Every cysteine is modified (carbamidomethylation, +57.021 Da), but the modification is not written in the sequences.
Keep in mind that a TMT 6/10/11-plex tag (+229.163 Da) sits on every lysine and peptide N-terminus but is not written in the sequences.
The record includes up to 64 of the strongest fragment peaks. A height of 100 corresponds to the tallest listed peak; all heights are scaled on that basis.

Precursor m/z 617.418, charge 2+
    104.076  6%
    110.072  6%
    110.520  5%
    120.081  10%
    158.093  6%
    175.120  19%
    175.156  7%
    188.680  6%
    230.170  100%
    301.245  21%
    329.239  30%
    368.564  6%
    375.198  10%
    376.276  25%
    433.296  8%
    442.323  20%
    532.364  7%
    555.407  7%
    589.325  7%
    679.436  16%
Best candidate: VLIFVGK
P(correct): 99%
Next best: none in contention
Calculated monoisotopic mass: 1232.8262 Da | Cleavages seen: 6 of 6 | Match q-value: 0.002 | From protein: RNA helicase (ddx43, B8A609) | Location: 526-532 | Taxon: Danio rerio | Measured neutral mass: 1232.821 Da | Order taken from the database: none
Ions assigned:
F immonium: 120.081
whole tag: 230.170
a1: 301.245
b1: 329.239
y1: 376.276
y2: 433.296
b2: 442.323
y3: 532.364
b3: 555.407
y4: 679.436

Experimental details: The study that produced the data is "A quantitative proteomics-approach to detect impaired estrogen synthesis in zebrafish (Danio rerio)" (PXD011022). Sample from Danio rerio. The sample: material: testis; time: 21 days exposure. The proteins underwent trypsin digestion. The peptides were measured on Q Exactive.